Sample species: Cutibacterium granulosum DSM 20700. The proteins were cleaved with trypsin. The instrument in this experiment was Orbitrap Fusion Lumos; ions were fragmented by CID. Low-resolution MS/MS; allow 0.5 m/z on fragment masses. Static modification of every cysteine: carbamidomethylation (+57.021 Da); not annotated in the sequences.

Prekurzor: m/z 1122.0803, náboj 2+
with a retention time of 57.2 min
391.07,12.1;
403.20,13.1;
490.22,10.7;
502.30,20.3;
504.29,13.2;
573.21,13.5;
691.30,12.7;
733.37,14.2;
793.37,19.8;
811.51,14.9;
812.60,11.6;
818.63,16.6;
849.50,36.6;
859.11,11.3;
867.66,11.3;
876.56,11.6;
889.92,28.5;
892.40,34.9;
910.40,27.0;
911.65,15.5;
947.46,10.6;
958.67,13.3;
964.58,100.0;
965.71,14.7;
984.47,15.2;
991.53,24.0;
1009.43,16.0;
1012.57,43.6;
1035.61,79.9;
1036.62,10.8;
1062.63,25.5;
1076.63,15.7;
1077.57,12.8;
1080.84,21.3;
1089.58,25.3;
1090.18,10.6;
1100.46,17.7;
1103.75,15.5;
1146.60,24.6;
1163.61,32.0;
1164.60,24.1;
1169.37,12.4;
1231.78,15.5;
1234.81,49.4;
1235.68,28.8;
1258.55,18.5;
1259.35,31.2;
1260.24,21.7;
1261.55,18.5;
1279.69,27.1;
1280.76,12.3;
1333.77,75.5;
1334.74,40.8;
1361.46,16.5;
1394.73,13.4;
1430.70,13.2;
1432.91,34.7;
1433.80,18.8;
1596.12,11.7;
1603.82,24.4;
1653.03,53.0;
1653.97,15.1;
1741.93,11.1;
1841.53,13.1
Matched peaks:
403.20	y4
502.30	y5 +V
867.66	y8 +EHV
964.58	y9 +P
1035.61	y10 +A
1163.61	y11 +Q
1234.81	y12 +A
1333.77	y13 +V
1432.91	y14 +V
1596.12	y15 +Y
1653.03	y16 +G
876.56	y17++ +V
984.47	y19++ +DT
391.07	b4
811.51	b8
910.40	b9 +V
1009.43	b10 +V
1279.69	b13 +AQA
1741.93	b17
849.50	y8-H2O
1146.60	y11-NH3
573.21	b6-H2O
793.37	b8-H2O
892.40	b9-H2O
991.53	b10-H2O
1062.63	b11-H2O
1261.55	b13-H2O
965.71	y9 iso1
1036.62	y10 iso1
1164.60	y11 iso1
1235.68	y12 iso1
1280.76	b13 iso1
1334.74	y13 iso1
1433.80	y14 iso1
1653.97	y16 iso1
Best hit: AGFDTVGYVVAQAPEHVVANAK
Estimated confidence: 99%
Close rivals: none close
Formula: C101H155N27O31
Precursor error: +3.5 ppm
Intensity explained: 66%
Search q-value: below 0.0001
Measured neutral mass: 2242.146 Da